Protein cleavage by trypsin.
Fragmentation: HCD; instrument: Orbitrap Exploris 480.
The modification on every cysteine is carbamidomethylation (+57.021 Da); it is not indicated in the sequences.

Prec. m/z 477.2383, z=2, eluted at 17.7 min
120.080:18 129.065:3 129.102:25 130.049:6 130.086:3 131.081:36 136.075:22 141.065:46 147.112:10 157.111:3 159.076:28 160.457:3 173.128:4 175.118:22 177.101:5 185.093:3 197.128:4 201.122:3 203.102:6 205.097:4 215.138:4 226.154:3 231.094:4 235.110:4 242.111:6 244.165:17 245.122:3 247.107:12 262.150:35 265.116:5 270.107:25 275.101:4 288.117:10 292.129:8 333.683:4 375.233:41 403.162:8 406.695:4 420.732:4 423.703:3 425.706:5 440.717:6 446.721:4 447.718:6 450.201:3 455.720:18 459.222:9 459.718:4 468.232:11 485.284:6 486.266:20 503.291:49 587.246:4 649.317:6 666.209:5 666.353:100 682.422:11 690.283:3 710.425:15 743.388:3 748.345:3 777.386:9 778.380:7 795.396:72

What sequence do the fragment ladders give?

The precursor ion (m/z 477.2383, charge 2+) has a neutral mass of 952.462 Da.

Here is the y series, read from the C-terminus and starting from water plus a proton (19.018):
y1 175.118: +156.100 = R
y2 262.150: +87.032 = S
y3 375.233: +113.083 = L/I
y4 503.291: +128.058 = Q
y5 666.353: +163.062 = Y
y6 795.396: +129.043 = E
Remaining mass between the last y ion and MH+: 158.07 = a gap, perhaps A + S, or G + T

b series read N-terminus first; origin at a proton (1.007):
b2 159.076: +158.069 = a gap, perhaps A + S, or G + T
b3 288.117: +129.041 = E

Result: [158.069]EYQLSR, incomplete where a mass is shown. Any L could be I.

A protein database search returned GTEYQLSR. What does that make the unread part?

158.069: GT, 158.069 by calculation
Peptide mass: 952.461 Da (calculated).

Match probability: 99%
Fragment assignments:
131.081 → a2
136.075 → immonium Y
141.065 → b2-H2O
159.076 → b2
173.128 → int. LS-CO
175.118 → y1
201.122 → int. LS
203.102 → int. TE-CO
231.094 → int. TE
245.122 → y2-NH3
262.150 → y2
270.107 → b3-H2O
288.117 → b3
292.129 → int. YQ
333.683 → y5(2+)
375.233 → y3
468.232 → prec-H2O(2+)
485.284 → y4-H2O
486.266 → y4-NH3
503.291 → y4
666.353 → y5
777.386 → y6-H2O
795.396 → y6